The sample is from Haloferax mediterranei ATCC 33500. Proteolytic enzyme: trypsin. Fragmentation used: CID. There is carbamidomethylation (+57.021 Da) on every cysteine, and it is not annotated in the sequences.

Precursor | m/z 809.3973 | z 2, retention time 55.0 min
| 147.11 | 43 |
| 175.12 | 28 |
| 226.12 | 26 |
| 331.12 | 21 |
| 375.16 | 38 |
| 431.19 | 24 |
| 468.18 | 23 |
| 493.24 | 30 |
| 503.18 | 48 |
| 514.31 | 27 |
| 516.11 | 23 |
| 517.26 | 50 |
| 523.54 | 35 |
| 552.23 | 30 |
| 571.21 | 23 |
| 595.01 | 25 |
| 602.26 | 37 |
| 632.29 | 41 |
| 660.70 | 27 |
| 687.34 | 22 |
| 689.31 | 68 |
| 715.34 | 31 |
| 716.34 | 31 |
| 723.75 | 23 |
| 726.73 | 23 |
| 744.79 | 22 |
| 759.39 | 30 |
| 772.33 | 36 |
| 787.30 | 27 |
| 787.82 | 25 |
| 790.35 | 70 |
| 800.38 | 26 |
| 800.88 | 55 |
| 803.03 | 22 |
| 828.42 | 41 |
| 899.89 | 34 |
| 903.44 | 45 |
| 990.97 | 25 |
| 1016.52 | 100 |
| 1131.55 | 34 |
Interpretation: ADVGCVLLTGN[Deamidated]GPSEK [fairly high]
Calculated mass: 1616.7716 Da; Share of listed intensity explained: 46%; Bonds covered: 6 of 15; From protein: 1,4-dihydroxy-2-naphthoyl-CoA synthase (menB, I3R4S7); Position in protein: 66-81; Species: Haloferax mediterranei; Order not shown by the fragments: A1-V6, G12-K16
Fragment annotation:
| 147.11 | 43 | (unknown)
| 175.12 | 28 | (unknown)
| 226.12 | 26 | (unknown)
| 331.12 | 21 | (internal TGN[Deamidated]G)
| 375.16 | 38 | (unknown)
| 431.19 | 24 | (unknown)
| 468.18 | 23 | (unknown)
| 493.24 | 30 | (unknown)
| 503.18 | 48 | (unknown)
| 514.31 | 27 | (unknown)
| 516.11 | 23 | (unknown)
| 517.26 | 50 | (y5+)
| 523.54 | 35 | (unknown)
| 552.23 | 30 | (unknown)
| 571.21 | 23 | (unknown)
| 595.01 | 25 | (unknown)
| 602.26 | 37 | (b6+)
| 632.29 | 41 | (y6+)
| 660.70 | 27 | (unknown)
| 687.34 | 22 | (a7+)
| 689.31 | 68 | (y7+)
| 715.34 | 31 | (b7+)
| 716.34 | 31 | (unknown)
| 723.75 | 23 | (unknown)
| 726.73 | 23 | (unknown)
| 744.79 | 22 | (unknown)
| 759.39 | 30 | (unknown)
| 772.33 | 36 | (y8-H2O+)
| 787.30 | 27 | (unknown)
| 787.82 | 25 | (unknown)
| 790.35 | 70 | (y8+)
| 800.38 | 26 | (prec-H2O++)
| 800.88 | 55 | (prec-NH3++)
| 803.03 | 22 | (unknown)
| 828.42 | 41 | (b8+)
| 899.89 | 34 | (unknown)
| 903.44 | 45 | (y9+)
| 990.97 | 25 | (unknown)
| 1016.52 | 100 | (y10+)
| 1131.55 | 34 | (unknown)